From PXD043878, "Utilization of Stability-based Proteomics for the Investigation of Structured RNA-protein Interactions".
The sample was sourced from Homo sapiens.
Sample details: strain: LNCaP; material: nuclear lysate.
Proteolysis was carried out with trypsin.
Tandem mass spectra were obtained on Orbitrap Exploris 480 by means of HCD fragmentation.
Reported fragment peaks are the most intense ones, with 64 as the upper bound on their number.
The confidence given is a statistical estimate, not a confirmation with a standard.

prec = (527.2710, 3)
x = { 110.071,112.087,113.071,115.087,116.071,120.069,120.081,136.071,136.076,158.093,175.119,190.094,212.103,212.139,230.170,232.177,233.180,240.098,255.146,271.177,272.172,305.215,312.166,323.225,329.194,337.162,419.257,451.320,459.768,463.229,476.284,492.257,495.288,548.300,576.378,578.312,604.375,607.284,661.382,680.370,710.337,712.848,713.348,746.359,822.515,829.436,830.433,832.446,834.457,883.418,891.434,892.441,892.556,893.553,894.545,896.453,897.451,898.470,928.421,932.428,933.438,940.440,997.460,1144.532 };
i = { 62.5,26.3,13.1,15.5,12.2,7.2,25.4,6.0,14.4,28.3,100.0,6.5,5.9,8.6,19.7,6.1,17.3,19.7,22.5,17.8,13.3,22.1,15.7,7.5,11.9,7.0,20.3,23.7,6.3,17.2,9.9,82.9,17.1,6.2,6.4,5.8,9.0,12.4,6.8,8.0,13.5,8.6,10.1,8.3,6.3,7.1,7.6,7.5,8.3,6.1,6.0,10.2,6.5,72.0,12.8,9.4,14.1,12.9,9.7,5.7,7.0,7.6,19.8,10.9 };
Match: [TMTpro]-NFGGHRDYGPR
Estimated confidence: 0.99
Could also be: nothing close
Modified residues: a TMTpro tag on the N-terminus
Explained intensity: 50%
Peak labels: y1 (175.119) | y2 (272.172) | y3 (329.194) | y4 (492.257) | y5 (607.284) | b1 (419.257) | b4 (680.370) | y1-NH3 (158.093) | y2-NH3 (255.146) | y3-NH3 (312.166) | y6-NH3 (746.359) | y7-NH3 (883.418) | y8-NH3 (940.440) | y9-NH3 (997.460) | y10-NH3 (1144.532) | H immonium (110.071) | R-NH3 immonium (112.087) | F immonium (120.081) | Y immonium (136.076) | cleaved tag (305.215)